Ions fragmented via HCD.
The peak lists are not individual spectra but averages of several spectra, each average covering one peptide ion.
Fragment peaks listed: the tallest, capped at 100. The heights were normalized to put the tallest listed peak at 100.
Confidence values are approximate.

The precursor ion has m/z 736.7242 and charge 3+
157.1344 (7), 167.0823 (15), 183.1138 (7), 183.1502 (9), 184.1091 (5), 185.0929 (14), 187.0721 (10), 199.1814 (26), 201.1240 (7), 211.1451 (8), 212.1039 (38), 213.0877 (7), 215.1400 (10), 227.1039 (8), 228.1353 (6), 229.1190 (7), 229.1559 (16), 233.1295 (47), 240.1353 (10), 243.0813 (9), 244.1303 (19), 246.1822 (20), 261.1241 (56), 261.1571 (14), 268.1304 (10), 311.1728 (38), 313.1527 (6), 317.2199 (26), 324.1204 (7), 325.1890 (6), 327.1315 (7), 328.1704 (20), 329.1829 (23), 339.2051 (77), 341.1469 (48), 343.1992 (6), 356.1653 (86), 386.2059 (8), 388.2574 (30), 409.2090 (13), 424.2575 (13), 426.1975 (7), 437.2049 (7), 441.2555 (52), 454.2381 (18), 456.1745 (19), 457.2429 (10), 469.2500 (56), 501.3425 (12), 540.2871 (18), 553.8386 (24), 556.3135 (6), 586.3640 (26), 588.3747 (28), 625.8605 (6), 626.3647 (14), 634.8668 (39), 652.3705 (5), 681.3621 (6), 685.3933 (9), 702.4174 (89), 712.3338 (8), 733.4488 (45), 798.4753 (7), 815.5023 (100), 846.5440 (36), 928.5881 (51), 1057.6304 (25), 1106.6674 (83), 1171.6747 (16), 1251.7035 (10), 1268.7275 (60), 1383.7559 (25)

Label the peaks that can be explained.
  246.1822 y2
  317.2199 y3
  388.2574 y4
  501.3425 y5
  588.3747 y6
  702.4174 y7
  815.5023 y8
  928.5881 y9
  1057.6304 y10
  1171.6747 y11
  1268.7275 y12
  634.8668 y12²⁺
  1383.7559 y13
  243.0813 b2
  356.1653 b3
  469.2500 b4
  540.2871 b5
  712.3338 b7
  229.1559 y2-NH3
  685.3933 y7-NH3
  343.1992 y7-NH3²⁺
  798.4753 y8-NH3
  1251.7035 y12-NH3
  625.8605 y12-H2O²⁺
  328.1704 a3
  441.2555 a4
  183.1138 int SL-H2O
  184.1091 int PN-CO
  185.0929 int DP-CO
  187.0721 int AD
  201.1240 int SL
  212.1039 int PN
  213.0877 int DP
  228.1353 int LN
  229.1190 int ID
  327.1315 int DPN
  341.1469 int PNE
  386.2059 int NSLA
  454.2381 int PNEL
  456.1745 int DPNE
  681.3621 int PNELLN

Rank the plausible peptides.
E(pyro)MLIADGIDPNELLNSLAAVK [0.99]

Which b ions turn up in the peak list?
b2, b3, b4, b5 and b7.

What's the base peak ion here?
m/z 815.5023 represents y8, namely the last 8 residues (LNSLAAVK), charge 1+.